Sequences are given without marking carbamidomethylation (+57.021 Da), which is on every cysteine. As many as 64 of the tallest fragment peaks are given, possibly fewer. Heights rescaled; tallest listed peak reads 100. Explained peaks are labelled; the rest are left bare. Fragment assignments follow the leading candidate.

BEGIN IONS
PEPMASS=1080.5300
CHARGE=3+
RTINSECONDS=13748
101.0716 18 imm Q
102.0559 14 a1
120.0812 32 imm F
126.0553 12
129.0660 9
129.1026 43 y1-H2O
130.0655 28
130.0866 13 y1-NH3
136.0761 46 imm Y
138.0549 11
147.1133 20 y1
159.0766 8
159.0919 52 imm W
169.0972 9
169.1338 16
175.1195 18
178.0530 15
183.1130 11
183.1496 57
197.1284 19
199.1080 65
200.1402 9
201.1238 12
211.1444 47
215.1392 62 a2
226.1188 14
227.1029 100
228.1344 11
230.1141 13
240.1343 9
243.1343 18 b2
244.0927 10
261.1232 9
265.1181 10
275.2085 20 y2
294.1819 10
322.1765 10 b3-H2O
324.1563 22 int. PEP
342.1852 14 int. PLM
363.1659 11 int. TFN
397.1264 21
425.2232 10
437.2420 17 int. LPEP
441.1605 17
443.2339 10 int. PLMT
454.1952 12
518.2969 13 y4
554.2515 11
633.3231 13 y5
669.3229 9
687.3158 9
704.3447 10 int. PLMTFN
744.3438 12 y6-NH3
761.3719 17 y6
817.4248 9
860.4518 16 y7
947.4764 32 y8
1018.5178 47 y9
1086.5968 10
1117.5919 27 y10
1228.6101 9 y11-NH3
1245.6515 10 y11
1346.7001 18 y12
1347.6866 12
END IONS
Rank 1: ELPEPLMTFNLYEEWTQVASVQDQDKK isolated at M+1
Probability: 0.90
Molecular formula: C145H220N34O48S
Calculated mass: 3237.5540 Da
Explained intensity: 50%
Protein match: Rho GTPase-activating protein 17 (ARHGAP17, Q68EM7)
Species: Homo sapiens
Neutral mass: 3238.568 Da (M+1 peak)
Order taken from the database: E1-L2, P3-W15, Q24-D25

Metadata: Organism of origin: Homo sapiens. Sample conditions: material: peripheral blood mononuclear cells; treatment: inflammatory stimulation; extract: nuclear proteins; method: Q Exactive LC-MS/MS. The peptides come from proteins digested with trypsin. Fragmentation type: HCD.